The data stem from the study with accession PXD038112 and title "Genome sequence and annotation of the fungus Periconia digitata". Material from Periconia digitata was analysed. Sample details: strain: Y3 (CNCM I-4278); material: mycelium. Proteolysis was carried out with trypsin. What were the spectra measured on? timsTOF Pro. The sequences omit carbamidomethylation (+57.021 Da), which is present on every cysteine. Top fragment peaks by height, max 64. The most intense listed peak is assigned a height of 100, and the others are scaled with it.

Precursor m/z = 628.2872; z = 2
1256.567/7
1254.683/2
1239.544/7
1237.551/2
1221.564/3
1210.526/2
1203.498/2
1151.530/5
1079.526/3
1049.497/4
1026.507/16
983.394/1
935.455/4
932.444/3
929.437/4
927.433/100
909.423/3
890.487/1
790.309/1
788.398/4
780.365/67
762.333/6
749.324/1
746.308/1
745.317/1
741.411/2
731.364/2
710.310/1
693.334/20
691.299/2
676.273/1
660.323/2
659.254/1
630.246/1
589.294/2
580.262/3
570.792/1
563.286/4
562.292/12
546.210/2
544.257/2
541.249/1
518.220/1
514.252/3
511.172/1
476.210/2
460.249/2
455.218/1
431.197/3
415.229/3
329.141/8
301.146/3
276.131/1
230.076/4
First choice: DNVFSMFGGGPK [99%]
Modifications: none
Chemical formula: C56H82N14O17S
Precursor mass error: -8.3 ppm
Backbone bonds with an ion: 6 of 11
Protein match: RanBD1 domain-containing protein (PDIGIT_LOCUS5797, A0A9W4XTZ3)
Species: Periconia digitata
Observed mass: 1254.560 Da
Annotated peaks: 230.076 [b2], 301.146 [a3], 329.141 [b3], 415.229 [y5], 455.218 [y9-18^2], 476.210 [b4], 546.210 [b5-17], 562.292 [y6], 676.273 [b6-18], 693.334 [y7], 780.365 [y8], 909.423 [y9-18], 927.433 [y9], 1026.507 [y10]